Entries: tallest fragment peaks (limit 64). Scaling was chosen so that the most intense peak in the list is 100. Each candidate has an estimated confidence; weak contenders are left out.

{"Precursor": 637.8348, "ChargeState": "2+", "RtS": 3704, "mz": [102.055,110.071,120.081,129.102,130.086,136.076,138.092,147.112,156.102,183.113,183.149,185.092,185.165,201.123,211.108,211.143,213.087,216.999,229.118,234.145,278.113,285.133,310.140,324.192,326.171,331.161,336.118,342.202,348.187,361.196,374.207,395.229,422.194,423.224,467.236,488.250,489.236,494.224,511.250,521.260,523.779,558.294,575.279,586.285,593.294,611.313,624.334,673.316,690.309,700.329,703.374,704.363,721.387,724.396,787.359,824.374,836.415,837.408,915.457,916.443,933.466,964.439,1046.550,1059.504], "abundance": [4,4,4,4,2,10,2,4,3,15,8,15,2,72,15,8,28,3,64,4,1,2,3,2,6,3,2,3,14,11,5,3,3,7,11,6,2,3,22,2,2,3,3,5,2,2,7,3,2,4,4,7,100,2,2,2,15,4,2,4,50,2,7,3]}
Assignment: EVLPDPLYNSK
Probability correct: 0.99
Formula: C58H91N13O19
Calculated monoisotopic mass: 1273.6554 Da
Share of listed intensity explained: 89%
Backbone bonds with an ion: 9 of 10
From protein: Small ribosomal subunit protein uS7 (rpsG, Q8DVV5)
Residues: 11-21
Species: Streptococcus mutans
Observed mass: 1273.655 Da
Order not fixed by the main ion series: E1-V2
Fragment ions:
y1	147.112
y2	234.145
y3	348.187
y4	511.250
y5	624.334
y6	721.387
y6²⁺	361.196
y7	836.415
y8	933.466
y8²⁺	467.236
y9	1046.550
y9²⁺	523.779
b2	229.118
b3	342.202
y1-H2O	129.102
y1-NH3	130.086
y3-NH3	331.161
y4-NH3	494.224
y6-H2O	703.374
y6-NH3	704.363
y8-H2O	915.457
y8-NH3	916.443
b2-H2O	211.108
b3-H2O	324.192
a1	102.055
a2	201.123
internal LP-CO	183.149
internal PD-CO	185.092
internal LP	211.143
internal PD	213.087
internal YN	278.113
internal PDP	310.140
internal LPD	326.171
internal PLY	374.207
internal LPDP	423.224
internal PLYN	488.250
internal DPLY	489.236
internal PLYNS	575.279
internal PDPLY	586.285
internal PDPLYN	700.329
Imm-Y	136.076

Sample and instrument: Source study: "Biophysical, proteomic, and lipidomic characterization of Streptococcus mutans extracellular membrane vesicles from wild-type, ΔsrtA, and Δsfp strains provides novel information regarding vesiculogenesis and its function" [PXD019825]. Organism of origin: Streptococcus mutans serotype C. The sample: material: cytoplasmic membrane; medium: Terleckyj defined medium; genotype: sfp deletion. The protease here was trypsin. The spectra were recorded on Q Exactive HF.